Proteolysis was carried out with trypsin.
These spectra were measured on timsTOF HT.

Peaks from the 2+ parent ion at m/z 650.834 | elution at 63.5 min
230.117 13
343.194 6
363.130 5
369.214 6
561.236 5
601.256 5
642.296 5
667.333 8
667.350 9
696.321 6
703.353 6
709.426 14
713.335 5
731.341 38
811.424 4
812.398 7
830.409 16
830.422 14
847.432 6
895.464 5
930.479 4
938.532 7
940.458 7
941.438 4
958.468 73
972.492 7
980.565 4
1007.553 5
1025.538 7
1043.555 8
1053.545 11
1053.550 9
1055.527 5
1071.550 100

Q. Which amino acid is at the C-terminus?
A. Asparagine [N].

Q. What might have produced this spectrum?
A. AGSM[+15.9949]PTGLVQIPN
Confidence: near certain

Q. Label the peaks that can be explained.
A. 230.117 (y2), 343.194 (y3), 363.130 (b4), 369.214 (int. PTGL), 561.236 (b6), 713.335 (b8-H2O), 731.341 (b8), 812.398 (b9-H2O), 830.409 (b9), 930.479 (a10), 938.532 (y9), 940.458 (b10-H2O), 941.438 (b10-NH3), 958.468 (b10), 1007.553 (b11-CH4SO), 1043.555 (a11), 1053.545 (b11-H2O), 1071.550 (b11)